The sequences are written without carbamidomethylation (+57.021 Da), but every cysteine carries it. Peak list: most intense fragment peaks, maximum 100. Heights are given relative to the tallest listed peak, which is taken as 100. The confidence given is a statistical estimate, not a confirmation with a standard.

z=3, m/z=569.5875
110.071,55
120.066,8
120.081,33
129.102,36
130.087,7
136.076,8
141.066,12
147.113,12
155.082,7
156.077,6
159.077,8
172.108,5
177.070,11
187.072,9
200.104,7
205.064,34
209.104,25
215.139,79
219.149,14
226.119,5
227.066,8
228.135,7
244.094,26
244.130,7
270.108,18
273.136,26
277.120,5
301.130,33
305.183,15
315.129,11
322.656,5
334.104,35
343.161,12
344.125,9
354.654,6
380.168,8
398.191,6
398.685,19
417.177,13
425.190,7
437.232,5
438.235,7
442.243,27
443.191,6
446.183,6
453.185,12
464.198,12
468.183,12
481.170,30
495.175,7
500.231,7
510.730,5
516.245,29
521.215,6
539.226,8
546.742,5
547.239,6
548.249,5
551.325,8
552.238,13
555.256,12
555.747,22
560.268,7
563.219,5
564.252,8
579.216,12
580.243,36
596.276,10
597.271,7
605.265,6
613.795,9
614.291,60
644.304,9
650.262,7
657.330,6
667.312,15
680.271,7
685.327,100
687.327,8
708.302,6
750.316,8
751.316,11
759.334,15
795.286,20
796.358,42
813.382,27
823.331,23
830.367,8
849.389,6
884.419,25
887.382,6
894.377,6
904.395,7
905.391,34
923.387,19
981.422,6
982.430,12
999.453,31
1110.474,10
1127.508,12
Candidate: M(+15.99)GEFVQDAQAGDHSAK
Reliability: confident, 99%
Mods: oxidation on M1 | Molecular formula: C70H107N21O27S | Error: +2.4 ppm | Matched intensity: 65% | Cleavages seen: 12 of 15 | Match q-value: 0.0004 | Peptide ends: one end was not made by the enzyme | Stretches of unproven order: M1-G2, G11-D12, S14-A15
Assignments:
147.113	y1 +K
305.183	y3 +SA
442.243	y4 +H
614.291	y6 +GD
685.327	y7 +A
343.161	y7++
813.382	y8 +Q
884.419	y9 +A
999.453	y10 +D
500.231	y10++
1127.508	y11 +Q
564.252	y11++
613.795	y12++ +V
687.327	y13++ +F
205.064	b2 +M(+15.99)G
334.104	b3 +E
481.170	b4 +F
580.243	b5 +V
708.302	b6 +Q
823.331	b7 +D
894.377	b8 +A
129.102	y1-H2O
130.087	y1-NH3
596.276	y6-H2O
597.271	y6-NH3
667.312	y7-H2O
796.358	y8-NH3
398.191	y8-H2O++
398.685	y8-NH3++
981.422	y10-H2O
982.430	y10-NH3
1110.474	y11-NH3
555.256	y11-H2O++
555.747	y11-NH3++
141.066	b2-CH4SO
270.108	b3-CH4SO
417.177	b4-CH4SO
516.245	b5-CH4SO
644.304	b6-CH4SO
759.334	b7-CH4SO
830.367	b8-CH4SO
177.070	a2
159.077	internal SA
172.108	internal AQ-CO
187.072	internal GE
200.104	internal AQ
228.135	internal VQ
244.094	internal QD
277.120	internal EF
315.129	internal QDA
443.191	internal QDAQ
110.071	imm H
120.081	imm F

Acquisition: Material from Danio rerio was analysed. Zebrafish carrying CRISPR knockout alleles of naa80, the actin N-terminal acetyltransferase, were used to test whether Naa80 acetylates actins in vivo. Skeletal muscle, heart and gut from wild-type, heterozygous and homozygous (two allele) adult fish were analysed by shotgun proteomics to read actin N-terminal acetylation status. Experimental condition: material: gut; genotype: wild type. The protease used was trypsin. The spectra come from Orbitrap Exploris 480, and fragmentation was by HCD.